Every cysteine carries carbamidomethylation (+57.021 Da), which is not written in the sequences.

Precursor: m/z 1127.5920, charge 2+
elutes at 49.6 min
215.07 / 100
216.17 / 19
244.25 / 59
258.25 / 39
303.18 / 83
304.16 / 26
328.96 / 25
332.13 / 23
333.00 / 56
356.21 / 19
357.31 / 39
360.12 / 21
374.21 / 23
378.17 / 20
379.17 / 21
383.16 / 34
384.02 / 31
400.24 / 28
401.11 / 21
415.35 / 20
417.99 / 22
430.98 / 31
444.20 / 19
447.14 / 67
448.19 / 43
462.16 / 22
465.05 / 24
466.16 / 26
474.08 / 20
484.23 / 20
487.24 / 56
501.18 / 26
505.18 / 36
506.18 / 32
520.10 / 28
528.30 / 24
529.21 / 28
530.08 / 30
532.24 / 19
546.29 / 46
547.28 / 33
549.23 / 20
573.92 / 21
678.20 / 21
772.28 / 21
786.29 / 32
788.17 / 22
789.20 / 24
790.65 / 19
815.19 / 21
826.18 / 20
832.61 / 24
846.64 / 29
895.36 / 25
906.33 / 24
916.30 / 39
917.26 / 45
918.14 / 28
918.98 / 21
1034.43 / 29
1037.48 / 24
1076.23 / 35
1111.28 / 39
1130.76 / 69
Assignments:
y2 +RK: 303.18
y3 +D: 417.99
y4 +S: 505.18
y7 +GLL: 788.17
y8 +Q: 916.30
y15^2: 772.28
y17^2 +VF: 895.36
b2 +TL: 215.07
b3 +Y: 378.17
b4 +S: 465.05
y3-H2O: 400.24
b3-H2O: 360.12
b4-H2O: 447.14
b5-H2O: 546.29
b9-H2O: 906.33
Suggested sequence: TLYSVFGGVTTPDQGLLSDRK
Certainty: 0.90
Formula: C100H160N26O33; Error: +2.4 ppm; Intensity explained: 29%; Backbone bonds with an ion: 9 of 20; Source protein: Penicillin-binding protein H (pbpH, Q796K8); Location: 259-279; Protein's organism: Bacillus subtilis; Neutral mass: 2253.169 Da; Residues whose order the peaks leave open: T1-L2, V5-F6, G7-D13, G15-L17, R20-K21

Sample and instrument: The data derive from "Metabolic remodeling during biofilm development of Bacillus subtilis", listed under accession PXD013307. The analysed material came from Bacillus subtilis subsp. subtilis NCIB 3610 = ATCC 6051 = DSM 10. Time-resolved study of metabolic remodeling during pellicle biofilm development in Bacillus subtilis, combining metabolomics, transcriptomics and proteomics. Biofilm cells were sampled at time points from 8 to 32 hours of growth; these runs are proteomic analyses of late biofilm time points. Conditions of this sample: strain: NCIB 3610; material: pellicle biofilm cells; time: 28 h. The protein sample was treated with trypsin for digestion. MS/MS fragmentation: HCD. Low-resolution MS/MS; allow 0.5 m/z on fragment masses.